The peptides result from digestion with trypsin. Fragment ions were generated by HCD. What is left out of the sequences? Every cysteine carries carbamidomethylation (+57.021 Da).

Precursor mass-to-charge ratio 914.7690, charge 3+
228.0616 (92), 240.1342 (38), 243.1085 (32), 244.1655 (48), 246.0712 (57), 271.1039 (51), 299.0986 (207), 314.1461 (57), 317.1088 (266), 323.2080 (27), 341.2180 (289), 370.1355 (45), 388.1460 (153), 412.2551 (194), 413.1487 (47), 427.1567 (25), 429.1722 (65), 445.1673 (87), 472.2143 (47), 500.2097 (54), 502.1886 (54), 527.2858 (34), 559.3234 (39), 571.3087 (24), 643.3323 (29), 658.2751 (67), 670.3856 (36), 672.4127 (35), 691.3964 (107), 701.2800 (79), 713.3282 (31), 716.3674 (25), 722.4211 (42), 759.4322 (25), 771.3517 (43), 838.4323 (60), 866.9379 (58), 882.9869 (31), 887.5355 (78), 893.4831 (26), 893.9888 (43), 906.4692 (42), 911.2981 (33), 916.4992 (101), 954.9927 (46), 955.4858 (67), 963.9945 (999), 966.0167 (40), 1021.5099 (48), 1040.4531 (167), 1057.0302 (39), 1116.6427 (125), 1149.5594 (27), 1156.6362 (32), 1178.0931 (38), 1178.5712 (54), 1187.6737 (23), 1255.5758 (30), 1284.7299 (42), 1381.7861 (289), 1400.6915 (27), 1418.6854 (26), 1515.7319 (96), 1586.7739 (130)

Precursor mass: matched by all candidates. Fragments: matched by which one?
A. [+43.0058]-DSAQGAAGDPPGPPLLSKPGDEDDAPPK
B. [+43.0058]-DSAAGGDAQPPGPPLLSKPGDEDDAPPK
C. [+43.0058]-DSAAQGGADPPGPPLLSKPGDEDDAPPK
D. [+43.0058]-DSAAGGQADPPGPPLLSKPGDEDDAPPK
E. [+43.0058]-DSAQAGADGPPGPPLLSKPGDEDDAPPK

D fits best. Counting the matched b and y ions gives 17 for A, 17 for B, 17 for C, 19 for D and 14 for E.

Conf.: firm
Peak assignments: y19(2+) = 963.9945; y3 = 341.2180; b3 = 317.1088; b3-18 = 299.0986; y4 = 412.2551; y10 = 1040.4531; b4 = 388.1460; b2-18 = 228.0616; b5 = 445.1673; b8 = 701.2800; y19-17(2+) = 955.4858; y16(2+) = 838.4323; y17(2+) = 866.9379; b2 = 246.0712; int AGGQ = 314.1461; b6 = 502.1886; y20(2+) = 1021.5099; y2 = 244.1655; y19-18(2+) = 954.9927; b4-18 = 370.1355; y7 = 771.3517; y18-18(2+) = 906.4692; int PPGPPL = 559.3234; y21(2+) = 1057.0302; y5 = 527.2858; int GGQ = 243.1085; y12 = 1255.5758; y3-18 = 323.2080; y23(2+) = 1149.5594; b5-18 = 427.1567